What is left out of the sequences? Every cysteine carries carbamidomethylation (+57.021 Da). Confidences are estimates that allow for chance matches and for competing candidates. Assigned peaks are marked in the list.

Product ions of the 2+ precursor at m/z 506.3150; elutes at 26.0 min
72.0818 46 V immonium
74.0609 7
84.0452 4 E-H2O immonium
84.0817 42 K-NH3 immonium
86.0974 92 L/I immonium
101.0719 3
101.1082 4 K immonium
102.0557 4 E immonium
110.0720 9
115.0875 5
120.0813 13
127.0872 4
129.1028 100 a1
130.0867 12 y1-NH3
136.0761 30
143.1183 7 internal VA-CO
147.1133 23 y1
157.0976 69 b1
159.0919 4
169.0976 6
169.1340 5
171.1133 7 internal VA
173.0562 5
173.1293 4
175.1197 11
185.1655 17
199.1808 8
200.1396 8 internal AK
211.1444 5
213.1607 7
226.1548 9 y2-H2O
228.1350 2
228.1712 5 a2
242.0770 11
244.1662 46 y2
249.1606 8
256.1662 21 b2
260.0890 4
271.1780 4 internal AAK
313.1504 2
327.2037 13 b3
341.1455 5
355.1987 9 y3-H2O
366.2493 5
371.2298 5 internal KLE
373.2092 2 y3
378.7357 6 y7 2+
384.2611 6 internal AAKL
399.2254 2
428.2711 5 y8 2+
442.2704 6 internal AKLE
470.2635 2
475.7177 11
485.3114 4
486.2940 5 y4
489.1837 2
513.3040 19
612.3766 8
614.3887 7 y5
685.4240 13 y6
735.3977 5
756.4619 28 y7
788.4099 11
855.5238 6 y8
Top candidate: (+43.01)-LVAAKLEPK
Confidence in the match: 0.99
Molecular formula: C46H82N12O13
Monoisotopic mass: 1010.6124 Da
Precursor mass error: +3.0 ppm
Intensity explained: 72%
Residues the ladder does not order: none

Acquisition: organism=Homo sapiens. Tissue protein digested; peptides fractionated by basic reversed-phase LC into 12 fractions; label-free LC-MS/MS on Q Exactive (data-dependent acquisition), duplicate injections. Sample details: material: lung tissue; clinical group: lung squamous cell carcinoma tumor; method: label-free LC-MS/MS, Q Exactive, basic reversed-phase fractionation; fraction: bRPLC fraction 02. Enzymatic digestion was performed using trypsin. Which fragmentation method? HCD.